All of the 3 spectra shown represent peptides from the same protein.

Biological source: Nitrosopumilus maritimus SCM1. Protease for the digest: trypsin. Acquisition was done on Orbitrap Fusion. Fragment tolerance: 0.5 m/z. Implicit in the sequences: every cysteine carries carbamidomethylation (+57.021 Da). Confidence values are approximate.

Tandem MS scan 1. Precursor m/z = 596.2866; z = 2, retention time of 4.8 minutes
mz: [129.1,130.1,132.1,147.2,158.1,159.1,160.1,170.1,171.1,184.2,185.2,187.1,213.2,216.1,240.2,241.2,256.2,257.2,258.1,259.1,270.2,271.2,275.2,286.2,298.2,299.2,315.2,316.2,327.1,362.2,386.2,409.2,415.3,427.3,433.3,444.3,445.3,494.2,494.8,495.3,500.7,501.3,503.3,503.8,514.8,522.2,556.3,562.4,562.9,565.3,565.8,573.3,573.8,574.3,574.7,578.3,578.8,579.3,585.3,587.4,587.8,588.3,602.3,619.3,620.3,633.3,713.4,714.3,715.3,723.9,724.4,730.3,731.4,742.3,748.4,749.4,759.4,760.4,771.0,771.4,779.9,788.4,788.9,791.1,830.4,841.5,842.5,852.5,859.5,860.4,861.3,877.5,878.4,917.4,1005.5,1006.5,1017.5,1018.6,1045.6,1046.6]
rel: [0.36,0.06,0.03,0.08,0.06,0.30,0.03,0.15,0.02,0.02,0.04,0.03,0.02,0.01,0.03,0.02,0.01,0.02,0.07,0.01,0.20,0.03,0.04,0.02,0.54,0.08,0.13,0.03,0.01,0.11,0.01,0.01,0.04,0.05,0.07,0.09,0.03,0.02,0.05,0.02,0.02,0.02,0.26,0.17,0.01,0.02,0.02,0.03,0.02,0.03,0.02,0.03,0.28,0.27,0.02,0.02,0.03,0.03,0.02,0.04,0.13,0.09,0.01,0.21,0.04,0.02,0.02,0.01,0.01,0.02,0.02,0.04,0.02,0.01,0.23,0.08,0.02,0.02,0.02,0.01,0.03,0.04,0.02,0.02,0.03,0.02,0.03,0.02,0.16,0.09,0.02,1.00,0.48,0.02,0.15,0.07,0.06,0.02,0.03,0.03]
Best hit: WKEEGEASQK [firm]
Peak labels: {"y1-H2O+": 129.1, "y1+": 147.2, "y2-NH3+": 258.1, "y2+": 275.2, "b2-NH3+": 298.2, "b2+": 315.2, "y3+": 362.2, "y4-H2O+": 415.3, "b3-NH3+": 427.3, "y4+": 433.3, "b3+": 444.3, "b3+ 13C": 445.3, "y9++": 503.3, "y5+": 562.4, "b4+": 573.3, "precursor-H2O++": 587.4, "y6+": 619.3, "y6+ 13C": 620.3, "y7-H2O+": 730.3, "y7+": 748.4, "y7+ 13C": 749.4, "b6+": 759.4, "b7+": 830.4, "y8-H2O+": 859.5, "y8+": 877.5, "y8+ 13C": 878.4, "y9+": 1005.5, "y9+ 13C": 1006.5, "a9+": 1017.5, "b9+": 1045.6}

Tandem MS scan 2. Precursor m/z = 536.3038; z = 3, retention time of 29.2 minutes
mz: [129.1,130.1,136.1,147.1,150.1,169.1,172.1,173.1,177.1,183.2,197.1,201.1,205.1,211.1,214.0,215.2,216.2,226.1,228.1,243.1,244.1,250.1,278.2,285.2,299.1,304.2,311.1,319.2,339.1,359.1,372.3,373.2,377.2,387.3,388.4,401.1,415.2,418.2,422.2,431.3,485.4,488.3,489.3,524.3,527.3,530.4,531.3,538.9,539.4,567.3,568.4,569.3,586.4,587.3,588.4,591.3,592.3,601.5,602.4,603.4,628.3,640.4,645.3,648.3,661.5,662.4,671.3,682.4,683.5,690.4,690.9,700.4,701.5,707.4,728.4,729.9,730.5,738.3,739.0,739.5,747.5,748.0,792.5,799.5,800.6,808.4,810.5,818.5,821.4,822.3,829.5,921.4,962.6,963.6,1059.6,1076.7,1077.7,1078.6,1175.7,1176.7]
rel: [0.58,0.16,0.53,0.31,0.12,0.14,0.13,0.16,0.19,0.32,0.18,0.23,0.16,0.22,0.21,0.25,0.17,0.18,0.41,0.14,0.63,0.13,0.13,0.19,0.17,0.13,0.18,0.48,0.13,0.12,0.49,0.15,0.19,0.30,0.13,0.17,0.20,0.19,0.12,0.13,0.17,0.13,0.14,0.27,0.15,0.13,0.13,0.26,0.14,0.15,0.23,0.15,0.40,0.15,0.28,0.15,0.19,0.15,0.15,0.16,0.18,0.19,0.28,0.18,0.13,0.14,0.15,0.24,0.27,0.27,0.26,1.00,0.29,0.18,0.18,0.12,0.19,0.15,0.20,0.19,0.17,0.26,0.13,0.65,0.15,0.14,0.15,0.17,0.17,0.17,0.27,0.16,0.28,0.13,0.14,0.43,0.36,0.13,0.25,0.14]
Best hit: INGFVNYVNTIKPK [firm]
Peak labels: {"y1-H2O+": 129.1, "Imm-Y": 136.1, "y1+": 147.1, "b2-NH3+": 211.1, "y2-H2O+": 226.1, "b2+": 228.1, "y2+": 244.1, "b3+": 285.2, "y3+": 372.3, "y3+ 13C": 373.2, "b4-NH3+": 415.2, "y4+": 485.4, "b5+": 531.3, "y9++": 538.9, "y5-H2O+": 568.4, "y5+": 586.4, "y5+ 13C": 587.3, "y10++": 588.4, "b6-NH3+": 628.3, "b6+": 645.3, "b12++ or y6-H2O+": 682.4, "y6-NH3+": 683.5, "y12++": 690.4, "y6+": 700.4, "y6+ 13C": 701.5, "y13++": 747.5, "y7+": 799.5, "y7+ 13C": 800.6, "b7+": 808.4, "y8+": 962.6, "y8+ 13C": 963.6, "y9+": 1076.7, "y9+ 13C": 1077.7, "y10+": 1175.7, "y10+ 13C": 1176.7}

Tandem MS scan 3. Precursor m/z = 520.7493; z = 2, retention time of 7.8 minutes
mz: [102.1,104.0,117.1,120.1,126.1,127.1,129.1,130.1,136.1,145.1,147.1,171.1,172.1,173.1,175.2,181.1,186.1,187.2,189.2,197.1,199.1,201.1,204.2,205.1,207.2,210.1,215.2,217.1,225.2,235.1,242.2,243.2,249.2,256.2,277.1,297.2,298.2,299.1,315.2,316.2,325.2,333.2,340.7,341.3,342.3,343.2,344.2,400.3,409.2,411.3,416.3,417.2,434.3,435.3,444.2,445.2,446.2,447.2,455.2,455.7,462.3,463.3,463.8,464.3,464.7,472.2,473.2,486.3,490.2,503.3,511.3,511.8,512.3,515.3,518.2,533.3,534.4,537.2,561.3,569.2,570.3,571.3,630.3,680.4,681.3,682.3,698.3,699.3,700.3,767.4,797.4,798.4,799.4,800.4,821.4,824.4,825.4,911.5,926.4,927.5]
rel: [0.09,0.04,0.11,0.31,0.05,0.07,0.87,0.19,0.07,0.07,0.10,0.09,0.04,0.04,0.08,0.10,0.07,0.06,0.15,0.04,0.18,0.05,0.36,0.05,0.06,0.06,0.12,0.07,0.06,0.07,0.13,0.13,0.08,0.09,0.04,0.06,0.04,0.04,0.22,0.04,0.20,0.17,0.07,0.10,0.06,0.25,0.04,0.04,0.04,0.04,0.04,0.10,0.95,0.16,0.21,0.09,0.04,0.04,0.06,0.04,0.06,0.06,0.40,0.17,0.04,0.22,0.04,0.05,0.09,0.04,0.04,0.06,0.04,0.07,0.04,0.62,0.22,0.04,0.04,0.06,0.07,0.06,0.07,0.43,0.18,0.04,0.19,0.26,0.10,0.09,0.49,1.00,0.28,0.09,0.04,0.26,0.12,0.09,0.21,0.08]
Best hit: ESGSFVTEGK [firm]
Peak labels: {"a1+": 102.1, "Imm-F": 120.1, "y1-H2O+": 129.1, "y1+": 147.1, "a2+": 189.2, "b2-H2O+": 199.1, "y2+": 204.2, "b2+": 217.1, "b3-H2O+": 256.2, "y3-H2O+": 315.2, "y3+": 333.2, "b4-H2O+": 343.2, "y4-H2O+": 416.3, "y4-NH3+": 417.2, "y4+": 434.3, "y4+ 13C": 435.3, "b5-H2O+": 490.2, "y5-H2O+": 515.3, "y5+": 533.3, "y5+ 13C": 534.4, "y6+": 680.4, "y6+ 13C": 681.3, "y7+": 767.4, "y8+": 824.4, "y8+ 13C": 825.4, "y9+": 911.5}

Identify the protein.
Zn-dependent hydrolase of the beta-lactamase fold-like protein (Nmar_0163, A9A1T8).

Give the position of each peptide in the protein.
INGFVNYVNTIKPK (199-212), WKEEGEASQK (304-313), ESGSFVTEGK (361-370).

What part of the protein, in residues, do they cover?
That is 34 of 440 residues, so 8%.